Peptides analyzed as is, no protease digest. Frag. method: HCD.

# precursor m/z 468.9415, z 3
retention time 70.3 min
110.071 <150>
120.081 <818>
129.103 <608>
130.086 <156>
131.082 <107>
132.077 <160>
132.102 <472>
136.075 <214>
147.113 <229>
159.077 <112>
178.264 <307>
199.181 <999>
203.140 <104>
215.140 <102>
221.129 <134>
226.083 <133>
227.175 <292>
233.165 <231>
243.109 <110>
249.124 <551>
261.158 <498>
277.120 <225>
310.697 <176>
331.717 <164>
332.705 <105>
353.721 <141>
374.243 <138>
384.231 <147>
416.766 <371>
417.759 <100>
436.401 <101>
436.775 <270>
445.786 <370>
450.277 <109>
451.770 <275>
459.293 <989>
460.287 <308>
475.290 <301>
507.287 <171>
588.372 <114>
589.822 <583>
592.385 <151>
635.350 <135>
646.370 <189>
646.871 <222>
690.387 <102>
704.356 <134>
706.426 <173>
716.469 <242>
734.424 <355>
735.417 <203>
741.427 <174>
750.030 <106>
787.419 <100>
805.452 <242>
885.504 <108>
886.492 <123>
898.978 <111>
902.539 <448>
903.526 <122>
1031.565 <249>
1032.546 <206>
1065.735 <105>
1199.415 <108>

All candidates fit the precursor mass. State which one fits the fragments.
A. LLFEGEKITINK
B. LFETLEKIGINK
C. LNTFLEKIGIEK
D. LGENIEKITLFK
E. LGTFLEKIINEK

Which one? A, LLFEGEKITINK.

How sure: 0.99
Assigned peaks:
ion	m/z
a2	199.181
Imm-F	120.081
y1-H2O	129.103
y10^2+	589.822
y2	261.158
y8	902.539
y4	475.290
b2	227.175
y8^2+	451.770
b9	1031.565
y6	716.469
y1	147.113
y11^2+ iso1	646.871
y11^2+	646.370
b9-H2O^2+	507.287
y1-NH3	130.086
b3	374.243
y5	588.372
y8-NH3	885.504
y2^2+	131.082